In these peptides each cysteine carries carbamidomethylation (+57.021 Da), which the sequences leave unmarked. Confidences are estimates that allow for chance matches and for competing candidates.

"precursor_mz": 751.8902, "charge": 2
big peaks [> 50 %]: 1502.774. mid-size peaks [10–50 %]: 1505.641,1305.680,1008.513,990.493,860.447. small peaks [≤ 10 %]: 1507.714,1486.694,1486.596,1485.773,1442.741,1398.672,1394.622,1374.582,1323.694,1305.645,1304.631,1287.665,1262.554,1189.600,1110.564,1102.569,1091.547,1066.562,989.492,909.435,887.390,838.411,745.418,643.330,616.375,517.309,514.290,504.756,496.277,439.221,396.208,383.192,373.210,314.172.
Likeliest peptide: VVDSIEDEVQK[hydroxyisobutyryl]R
Match probability: 90%
Elemental formula: C63H107N17O25; Matched intensity: 50%; Neutral mass: 1501.766 Da
Ion assignments:
b3	314.172
b4-H2O	383.192
b5-H2O	496.277
b5	514.290
y3	517.309
y4	616.375
b6	643.330
y5	745.418
y6	860.447
b8	887.390
y7	989.492
y8	1102.569
y9	1189.600
y10	1304.631
precursor	1502.774

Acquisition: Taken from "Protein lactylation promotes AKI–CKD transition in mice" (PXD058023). Species of origin: Mus musculus. Conditions of this sample: material: kidney. The protease used was trypsin. Analysis was carried out on timsTOF Pro. Fragment m/z values are singly charged equivalents where a charge could be assigned, and as recorded otherwise.